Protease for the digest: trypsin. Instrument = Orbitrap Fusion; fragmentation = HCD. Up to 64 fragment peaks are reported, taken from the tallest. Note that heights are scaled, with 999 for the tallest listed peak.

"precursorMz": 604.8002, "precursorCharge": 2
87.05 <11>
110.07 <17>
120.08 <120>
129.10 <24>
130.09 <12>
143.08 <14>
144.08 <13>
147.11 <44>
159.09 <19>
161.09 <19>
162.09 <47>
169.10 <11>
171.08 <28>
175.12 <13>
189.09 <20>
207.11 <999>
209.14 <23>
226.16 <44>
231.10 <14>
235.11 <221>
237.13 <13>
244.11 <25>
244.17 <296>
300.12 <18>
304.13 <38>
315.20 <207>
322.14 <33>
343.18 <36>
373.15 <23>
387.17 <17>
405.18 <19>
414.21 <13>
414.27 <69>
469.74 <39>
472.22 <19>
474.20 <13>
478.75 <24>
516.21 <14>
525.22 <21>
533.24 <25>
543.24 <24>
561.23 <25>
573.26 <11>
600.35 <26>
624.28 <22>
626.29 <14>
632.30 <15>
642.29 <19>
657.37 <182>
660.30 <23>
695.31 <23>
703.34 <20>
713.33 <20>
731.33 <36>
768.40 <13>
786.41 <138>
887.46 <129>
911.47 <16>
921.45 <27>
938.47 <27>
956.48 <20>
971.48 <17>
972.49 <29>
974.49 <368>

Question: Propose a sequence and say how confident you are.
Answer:
- SFSTEGWVAPK [very strong]

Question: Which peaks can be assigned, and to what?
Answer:
| m/z | ion |
|---|---|
| 147.11 | y1 |
| 244.17 | y2 |
| 315.20 | y3 |
| 414.27 | y4 |
| 600.35 | y5 |
| 657.37 | y6 |
| 786.41 | y7 |
| 887.46 | y8 |
| 974.49 | y9 |
| 235.11 | b2 |
| 322.14 | b3 |
| 129.10 | y1-H2O |
| 130.09 | y1-NH3 |
| 226.16 | y2-H2O |
| 768.40 | y7-H2O |
| 956.48 | y9-H2O |
| 478.75 | y9-H2O++ |
| 304.13 | b3-H2O |
| 405.18 | b4-H2O |
| 207.11 | a2 |
| 161.09 | int ST-CO |
| 169.10 | int AP |
| 171.08 | int ST-H2O |
| 189.09 | int ST |
| 231.10 | int TE |
| 244.11 | int GW |
| 343.18 | int GWV |
| 373.15 | int EGW |
| 414.21 | int GWVA |
| 472.22 | int EGWV |
| 474.20 | int TEGW |
| 120.08 | imm F |
| 159.09 | imm W |

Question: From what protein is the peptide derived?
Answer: 3-oxoacyl-[acyl-carrier-protein] synthase II, chloroplastic (KAS2, Q9C9P4), residues 182 to 192; the same sequence is also encoded elsewhere (other genes: 1).

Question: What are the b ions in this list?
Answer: b2 and b3.